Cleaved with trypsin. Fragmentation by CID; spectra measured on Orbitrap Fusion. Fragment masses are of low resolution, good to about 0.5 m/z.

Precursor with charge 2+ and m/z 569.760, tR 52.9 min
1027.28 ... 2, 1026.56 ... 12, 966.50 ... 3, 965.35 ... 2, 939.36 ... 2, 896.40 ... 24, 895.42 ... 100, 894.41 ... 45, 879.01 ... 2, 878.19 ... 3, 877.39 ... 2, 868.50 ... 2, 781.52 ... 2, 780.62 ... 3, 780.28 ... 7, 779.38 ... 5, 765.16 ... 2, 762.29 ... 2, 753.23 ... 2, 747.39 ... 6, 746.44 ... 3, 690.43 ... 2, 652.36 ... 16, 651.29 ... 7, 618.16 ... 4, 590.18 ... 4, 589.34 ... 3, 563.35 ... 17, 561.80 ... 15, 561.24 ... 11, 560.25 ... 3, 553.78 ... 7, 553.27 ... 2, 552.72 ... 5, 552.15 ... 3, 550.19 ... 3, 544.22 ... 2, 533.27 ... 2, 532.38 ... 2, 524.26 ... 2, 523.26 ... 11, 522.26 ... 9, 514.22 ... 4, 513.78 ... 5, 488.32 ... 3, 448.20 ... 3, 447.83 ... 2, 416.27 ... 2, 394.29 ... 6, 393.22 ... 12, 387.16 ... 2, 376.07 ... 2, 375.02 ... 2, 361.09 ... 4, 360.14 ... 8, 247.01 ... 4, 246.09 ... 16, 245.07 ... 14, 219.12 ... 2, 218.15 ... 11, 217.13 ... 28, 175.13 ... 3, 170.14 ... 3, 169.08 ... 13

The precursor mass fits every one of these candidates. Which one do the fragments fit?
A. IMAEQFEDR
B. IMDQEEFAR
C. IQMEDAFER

B, that is, IMDQEEFAR. Matched b and y ions by option: 4 for A, 12 for B and 2 for C.

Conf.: secure
Assigned peaks: 175.13: y1 | 246.09: y2 | 393.22: y3 | 522.26: y4 | 651.29: y5 | 779.38: y6 | 894.41: y7 | 447.83: y7^2 | 245.07: b2 | 360.14: b3 | 488.32: b4 | 762.29: y6-NH3 | 877.39: y7-NH3 | 217.13: a2